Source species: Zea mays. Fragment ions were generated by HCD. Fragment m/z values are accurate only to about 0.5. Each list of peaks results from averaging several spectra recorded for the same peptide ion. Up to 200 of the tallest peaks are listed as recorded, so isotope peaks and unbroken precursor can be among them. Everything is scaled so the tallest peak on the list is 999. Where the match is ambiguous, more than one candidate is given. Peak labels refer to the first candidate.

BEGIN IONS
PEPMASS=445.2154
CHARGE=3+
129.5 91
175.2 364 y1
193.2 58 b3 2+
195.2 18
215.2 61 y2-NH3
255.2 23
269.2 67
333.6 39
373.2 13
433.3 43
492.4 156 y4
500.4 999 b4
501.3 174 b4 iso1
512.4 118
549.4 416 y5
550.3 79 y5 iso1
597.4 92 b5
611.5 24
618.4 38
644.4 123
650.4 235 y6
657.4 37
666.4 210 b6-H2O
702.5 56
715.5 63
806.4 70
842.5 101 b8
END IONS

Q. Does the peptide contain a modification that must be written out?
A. No, nothing to report.

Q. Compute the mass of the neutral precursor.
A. That works out to 1332.624 Da: (m/z − 1.00728) × 3.

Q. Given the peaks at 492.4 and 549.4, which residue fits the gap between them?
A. That is a gap of 57.0, so it matches glycine (G) (residue mass 57.0).

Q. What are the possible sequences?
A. {"MRPDPSTGYPGR": 0.99}

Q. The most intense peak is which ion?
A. m/z: 500.4 | Ion: b4 | Description: the first 4 residues (MRPD), charge 1+

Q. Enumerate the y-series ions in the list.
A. y1, y4, y5 and y6.